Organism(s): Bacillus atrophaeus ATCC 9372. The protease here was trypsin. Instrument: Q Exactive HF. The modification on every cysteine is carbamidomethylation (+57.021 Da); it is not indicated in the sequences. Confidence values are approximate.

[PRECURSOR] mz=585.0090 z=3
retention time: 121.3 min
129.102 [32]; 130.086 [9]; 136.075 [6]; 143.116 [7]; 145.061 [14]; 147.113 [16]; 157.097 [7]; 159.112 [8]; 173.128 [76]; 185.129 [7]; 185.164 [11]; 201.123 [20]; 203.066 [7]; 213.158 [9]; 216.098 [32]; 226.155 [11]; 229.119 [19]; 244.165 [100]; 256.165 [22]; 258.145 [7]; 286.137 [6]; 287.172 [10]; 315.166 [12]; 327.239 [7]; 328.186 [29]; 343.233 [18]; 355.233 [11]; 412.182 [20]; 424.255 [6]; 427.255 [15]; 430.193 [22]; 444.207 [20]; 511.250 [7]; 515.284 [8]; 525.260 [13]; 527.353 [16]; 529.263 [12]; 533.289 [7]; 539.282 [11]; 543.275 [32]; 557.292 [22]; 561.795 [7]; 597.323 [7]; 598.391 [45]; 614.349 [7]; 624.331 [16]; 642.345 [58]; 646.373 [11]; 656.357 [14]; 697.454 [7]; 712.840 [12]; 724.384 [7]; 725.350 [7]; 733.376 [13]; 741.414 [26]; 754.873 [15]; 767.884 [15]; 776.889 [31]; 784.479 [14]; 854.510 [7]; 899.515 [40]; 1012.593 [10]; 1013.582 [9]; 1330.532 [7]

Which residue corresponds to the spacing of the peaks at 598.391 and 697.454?
Taking the difference yields 99.063, in agreement with valine (V), residue mass 99.068.

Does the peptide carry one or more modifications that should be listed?
No, none.

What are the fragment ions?
- 147.113: y1 +K
- 244.165: y2 +P
- 343.233: y3 +V
- 527.353: y5 +AL
- 598.391: y6 +A
- 697.454: y7 +V
- 899.515: y9 +DS
- 1012.593: y10 +I
- 145.061: b2 +SG
- 216.098: b3 +A
- 315.166: b4 +V
- 430.193: b5 +D
- 543.275: b6 +I
- 642.345: b7 +V
- 741.414: b8 +V
- 129.102: y1-H2O
- 130.086: y1-NH3
- 226.155: y2-H2O
- 412.182: b5-H2O
- 525.260: b6-H2O
- 624.331: b7-H2O
- 287.172: a4
- 515.284: a6
- 614.349: a7
- 185.129: internal AL
- 185.164: internal IV-CO
- 201.123: internal DI-CO
- 203.066: internal DS
- 213.158: internal IV
- 229.119: internal DI
- 256.165: internal AAL
- 258.145: internal SVA
- 286.137: internal AVD
- 328.186: internal VDI
- 355.233: internal VAAL
- 427.255: internal VDIV

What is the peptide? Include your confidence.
{"SGAVDIVVIDSVAALVPK": "99%"}

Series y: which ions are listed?
y1, y2, y3, y5, y6, y7, y9 and y10.